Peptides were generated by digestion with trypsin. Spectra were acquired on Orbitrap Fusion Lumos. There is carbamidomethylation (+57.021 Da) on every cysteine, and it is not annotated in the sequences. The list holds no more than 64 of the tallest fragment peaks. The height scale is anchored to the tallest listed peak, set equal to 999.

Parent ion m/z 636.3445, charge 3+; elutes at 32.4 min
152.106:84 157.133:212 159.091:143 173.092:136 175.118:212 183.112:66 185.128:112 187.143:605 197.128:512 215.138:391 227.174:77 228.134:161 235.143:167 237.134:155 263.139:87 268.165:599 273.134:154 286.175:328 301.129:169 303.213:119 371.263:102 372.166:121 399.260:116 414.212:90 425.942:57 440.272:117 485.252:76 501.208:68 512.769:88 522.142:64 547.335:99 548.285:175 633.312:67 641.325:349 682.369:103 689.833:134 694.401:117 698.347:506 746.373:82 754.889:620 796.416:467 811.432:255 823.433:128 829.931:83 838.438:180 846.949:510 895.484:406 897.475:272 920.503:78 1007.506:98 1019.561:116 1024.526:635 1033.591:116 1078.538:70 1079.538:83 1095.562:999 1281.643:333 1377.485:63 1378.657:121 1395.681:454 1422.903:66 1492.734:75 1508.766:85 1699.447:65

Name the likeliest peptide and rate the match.
ITAIINWAEVNNQHKR, 99%

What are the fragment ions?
{"157.133": "internal-AI-CO", "159.091": "imm W", "173.092": "internal-TA", "175.118": "y1", "185.128": "internal-AI", "187.143": "a2", "197.128": "b2-H2O", "215.138": "b2", "227.174": "internal-II", "228.134": "internal-IN", "268.165": "b3-H2O", "273.134": "internal-NW-CO", "286.175": "b3", "301.129": "internal-NW", "303.213": "y2", "371.263": "a4", "372.166": "internal-NWA", "399.260": "b4", "414.212": "internal-INW", "440.272": "y3", "485.252": "internal-INWA", "501.208": "internal-NWAE", "512.769": "y8++", "548.285": "y9++", "641.325": "y10++", "682.369": "y5", "689.833": "y11-NH3++", "698.347": "y11++", "746.373": "y12-NH3++", "754.889": "y12++", "796.416": "y6", "811.432": "y13++", "838.438": "y14-NH3++", "846.949": "y14++", "895.484": "y7", "897.475": "y15++", "1007.506": "y8-NH3", "1024.526": "y8", "1078.538": "y9-NH3", "1079.538": "y9-NH3 M+1", "1095.562": "y9", "1281.643": "y10", "1378.657": "y11-NH3", "1395.681": "y11", "1508.766": "y12"}

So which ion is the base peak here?
It is y9 at m/z 1095.562: the last 9 residues (AEVNNQHKR), charge 1+.

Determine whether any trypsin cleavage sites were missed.
Missed cleavages: 1; C-terminal to K15.

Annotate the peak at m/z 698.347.
Ion: y11++. m/z: 698.347. Corresponds to the last 11 residues (NWAEVNNQHKR), charge 2+.